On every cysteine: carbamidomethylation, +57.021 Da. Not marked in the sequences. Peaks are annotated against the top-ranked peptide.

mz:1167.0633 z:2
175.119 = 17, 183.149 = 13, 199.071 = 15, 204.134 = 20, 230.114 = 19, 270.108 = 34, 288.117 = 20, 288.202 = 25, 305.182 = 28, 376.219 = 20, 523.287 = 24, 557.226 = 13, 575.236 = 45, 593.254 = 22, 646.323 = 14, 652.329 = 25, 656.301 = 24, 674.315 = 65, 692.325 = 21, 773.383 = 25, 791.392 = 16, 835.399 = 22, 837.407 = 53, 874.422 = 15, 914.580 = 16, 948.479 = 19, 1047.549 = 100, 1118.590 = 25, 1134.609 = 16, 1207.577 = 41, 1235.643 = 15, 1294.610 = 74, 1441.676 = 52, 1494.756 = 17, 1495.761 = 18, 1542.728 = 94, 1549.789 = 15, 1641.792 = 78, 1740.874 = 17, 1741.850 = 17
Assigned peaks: {"y2": 204.134, "y3": 305.182, "y4": 376.219, "y5": 523.287, "y6": 652.329, "y8": 837.407, "y10": 1047.549, "y11": 1207.577, "y12": 1294.610, "y13": 1441.676, "y14": 1542.728, "y15": 1641.792, "y16": 1740.874, "b3": 288.117, "b6": 593.254, "b7": 692.325, "b8": 791.392, "b2-18": 199.071, "b3-18": 270.108, "b7-18": 674.315, "b8-18": 773.383, "b9-18": 874.422, "internal-ATG": 230.114}
Proposed peptides:
* DTAFGTVVTFSCPLGQEFATGK: 0.99
Modifications: only the fixed ones; Theoretical neutral mass: 2332.1045 Da; Mass error: +3.2 ppm; Explained intensity: 72%; Backbone bonds with an ion: 14 of 21; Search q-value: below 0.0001; Neutral mass: 2332.112 Da; Residues whose order the peaks leave open: D1-A3, F4-T6, P13-L14, G15-Q16, G21-K22

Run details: Species of origin: Nasonia vitripennis. Protein digestion was performed with trypsin. Spectrometer: Q Exactive HF.